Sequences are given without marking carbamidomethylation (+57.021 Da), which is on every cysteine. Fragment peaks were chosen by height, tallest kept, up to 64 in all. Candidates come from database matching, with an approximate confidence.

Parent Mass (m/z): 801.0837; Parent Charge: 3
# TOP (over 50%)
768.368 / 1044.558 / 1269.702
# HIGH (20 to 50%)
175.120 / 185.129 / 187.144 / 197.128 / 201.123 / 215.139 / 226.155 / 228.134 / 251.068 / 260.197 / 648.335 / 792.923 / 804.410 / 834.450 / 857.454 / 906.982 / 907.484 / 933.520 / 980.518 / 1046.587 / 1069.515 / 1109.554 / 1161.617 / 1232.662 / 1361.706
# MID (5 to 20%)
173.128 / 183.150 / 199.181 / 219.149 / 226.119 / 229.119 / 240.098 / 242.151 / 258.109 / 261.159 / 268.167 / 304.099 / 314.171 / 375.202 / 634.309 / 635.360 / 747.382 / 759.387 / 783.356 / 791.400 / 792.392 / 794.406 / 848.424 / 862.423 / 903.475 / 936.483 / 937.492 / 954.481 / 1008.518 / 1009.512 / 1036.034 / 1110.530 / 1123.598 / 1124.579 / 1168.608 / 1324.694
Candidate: ALEQFVDSELPKPSLGDLSDLK
How sure: strong, 90%
Monoisotopic mass: 2400.2424 Da
Precursor mass error: -5.5 ppm
Intensity explained: 28%
Bonds covered: 9 of 21
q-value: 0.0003
Assigned peaks:
ion	m/z
y2	260.197
y7	747.382
y10	1044.558
y12	1269.702
y12++	635.360
y16++	857.454
y17++	906.982
y18++	980.518
b2	185.129
b3	314.171
y19-NH3++	1036.034
int(QFV)	375.202
y17++ isotope	907.484

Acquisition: The sample was sourced from Pocillopora acuta. Conditions of this sample: material: whole larvae (pool of 10); time: stage 4 settler. Protein cleavage by trypsin. Peptides were fragmented with HCD and the spectra were recorded on Q Exactive HF.